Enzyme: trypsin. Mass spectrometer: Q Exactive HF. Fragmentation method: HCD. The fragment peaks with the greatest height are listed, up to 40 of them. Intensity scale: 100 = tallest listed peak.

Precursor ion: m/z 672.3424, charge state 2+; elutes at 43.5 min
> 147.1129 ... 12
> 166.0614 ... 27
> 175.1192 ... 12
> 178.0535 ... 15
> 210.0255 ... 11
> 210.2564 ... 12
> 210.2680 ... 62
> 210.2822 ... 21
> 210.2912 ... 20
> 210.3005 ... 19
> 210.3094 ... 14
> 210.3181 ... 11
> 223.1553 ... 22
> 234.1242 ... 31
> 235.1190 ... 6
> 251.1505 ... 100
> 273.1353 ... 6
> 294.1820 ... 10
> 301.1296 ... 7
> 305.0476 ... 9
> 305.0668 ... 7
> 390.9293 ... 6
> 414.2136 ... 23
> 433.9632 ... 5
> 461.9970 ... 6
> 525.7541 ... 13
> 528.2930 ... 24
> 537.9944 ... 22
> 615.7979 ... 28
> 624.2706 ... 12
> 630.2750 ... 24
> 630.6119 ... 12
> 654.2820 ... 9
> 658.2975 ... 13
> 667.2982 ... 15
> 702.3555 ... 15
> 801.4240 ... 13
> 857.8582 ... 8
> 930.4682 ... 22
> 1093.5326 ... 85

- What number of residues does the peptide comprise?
  Residue count: 11.

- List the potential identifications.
  LHYEVSSPHFK (0.99)

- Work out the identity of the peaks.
  251.1505 = b(2), 1093.5326 = y(9), 615.7979 = y(10)^2, 528.2930 = y(4), 414.2136 = b(3), 930.4682 = y(8), 223.1553 = a(2), 702.3555 = y(6), 525.7541 = b(9)^2, 801.4240 = y(7), 147.1129 = y(1), 294.1820 = y(2), 301.1296 = HY internal, 273.1353 = HY-CO internal, 235.1190 = PH internal

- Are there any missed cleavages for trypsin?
  The peptide contains none.

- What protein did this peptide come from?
  Cadherin-13 (Cdh13, Q9WTR5), residues 64 to 74 (shared; other genes: 2).

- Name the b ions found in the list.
  b2, b3 and b9.